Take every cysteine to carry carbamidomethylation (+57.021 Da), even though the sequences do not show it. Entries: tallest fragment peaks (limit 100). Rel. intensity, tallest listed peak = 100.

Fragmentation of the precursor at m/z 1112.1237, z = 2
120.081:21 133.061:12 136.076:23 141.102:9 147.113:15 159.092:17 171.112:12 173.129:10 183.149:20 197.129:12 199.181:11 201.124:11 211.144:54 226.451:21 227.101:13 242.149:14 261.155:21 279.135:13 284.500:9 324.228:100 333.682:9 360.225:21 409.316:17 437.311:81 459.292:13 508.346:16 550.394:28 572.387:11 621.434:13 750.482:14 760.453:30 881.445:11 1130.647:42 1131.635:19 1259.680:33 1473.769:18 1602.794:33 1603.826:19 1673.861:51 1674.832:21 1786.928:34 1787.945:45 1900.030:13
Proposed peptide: PLLIIAEDVEGEALSTLVVNK [99%]
Modified residues: none | Chemical formula: C100H171N23O33 | Precursor error: -3.6 ppm | Bond coverage: 13 of 20 | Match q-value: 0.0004 | Order taken from the database: P1-L2, D8-V9, G11-L14, S15-L17
Ion assignments:
| m/z | ion |
|---|---|
| 147.113 | y1 |
| 261.155 | y2 |
| 360.225 | y3 |
| 459.292 | y4 |
| 760.453 | y7 |
| 1130.647 | y11 |
| 1259.680 | y12 |
| 1473.769 | y14 |
| 1602.794 | y15 |
| 1673.861 | y16 |
| 1786.928 | y17 |
| 1900.030 | y18 |
| 211.144 | b2 |
| 324.228 | b3 |
| 437.311 | b4 |
| 550.394 | b5 |
| 621.434 | b6 |
| 750.482 | b7 |
| 183.149 | a2 |
| 409.316 | a4 |
| 173.129 | internal LS-CO |
| 201.124 | internal LS |
| 1787.945 | y17 13C |

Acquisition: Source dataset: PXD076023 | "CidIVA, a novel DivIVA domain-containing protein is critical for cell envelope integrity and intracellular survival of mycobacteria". Recorded for this sample: organism: Mycobacterium smegmatis; material: cell lysate immunoprecipitate; treatment: anti-FLAG pull-down; time: 12 h growth. Protein cleavage by trypsin. Fragmentation: HCD; instrument: orbitrap.